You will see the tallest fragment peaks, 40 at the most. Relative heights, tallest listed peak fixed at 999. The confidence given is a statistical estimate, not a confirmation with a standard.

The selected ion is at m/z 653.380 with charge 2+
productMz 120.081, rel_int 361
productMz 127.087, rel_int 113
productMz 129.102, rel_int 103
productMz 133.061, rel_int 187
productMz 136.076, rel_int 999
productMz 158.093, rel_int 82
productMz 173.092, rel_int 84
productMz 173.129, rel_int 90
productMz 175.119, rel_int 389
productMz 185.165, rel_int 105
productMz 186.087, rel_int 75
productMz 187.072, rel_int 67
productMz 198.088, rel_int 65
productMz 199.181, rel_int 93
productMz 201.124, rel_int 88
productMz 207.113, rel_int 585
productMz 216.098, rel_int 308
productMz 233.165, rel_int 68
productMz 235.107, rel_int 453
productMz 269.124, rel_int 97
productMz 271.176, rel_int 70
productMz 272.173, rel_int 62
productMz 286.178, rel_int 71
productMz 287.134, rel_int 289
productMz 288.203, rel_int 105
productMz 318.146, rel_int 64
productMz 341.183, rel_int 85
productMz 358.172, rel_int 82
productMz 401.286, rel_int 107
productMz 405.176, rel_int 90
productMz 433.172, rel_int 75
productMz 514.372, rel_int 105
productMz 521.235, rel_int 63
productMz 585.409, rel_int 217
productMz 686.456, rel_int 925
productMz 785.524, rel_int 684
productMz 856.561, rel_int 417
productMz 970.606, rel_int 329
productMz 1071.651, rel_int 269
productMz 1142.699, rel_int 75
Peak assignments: 175.119 [y1 +R], 288.203 [y2 +L], 401.286 [y3 +I], 514.372 [y4 +L], 585.409 [y5 +A], 686.456 [y6 +T], 785.524 [y7 +V], 856.561 [y8 +A], 970.606 [y9 +N], 1071.651 [y10 +T], 1142.699 [y11 +A], 235.107 [b2 +YA], 521.235 [b5 +TNA], 158.093 [y1-NH3], 271.176 [y2-NH3], 318.146 [b3-H2O], 433.172 [b4-NH3], 207.113 [a2], 173.092 [int AT], 173.129 [int VT-CO], 186.087 [int NA], 198.088 [int TN-H2O], 201.124 [int VT], 216.098 [int TN], 269.124 [int ATN-H2O], 286.178 [int TAL], 287.134 [int ATN], 358.172 [int ATNA], 136.076 [imm. Y]
Possible identities:
#1 YATNAVTALILR (99%)
Formula: C59H100N16O17 | From protein: aspartyl aminopeptidase (PTSG_04575, F2U7U2) | Organism: Salpingoeca rosetta | Precursor neutral mass: 1304.745 Da | Residues whose order the peaks leave open: none

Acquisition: Photoaffinity probe (7.5 µM) labelling with UV crosslinking, then click chemistry to biotin-TAMRA. Streptavidin enrichment with on-bead trypsin/Lys-C digestion, or in-gel digestion. Nano-LC on a 50 cm C18 column, DDA on Q Exactive Plus/HF. The protease used was trypsin.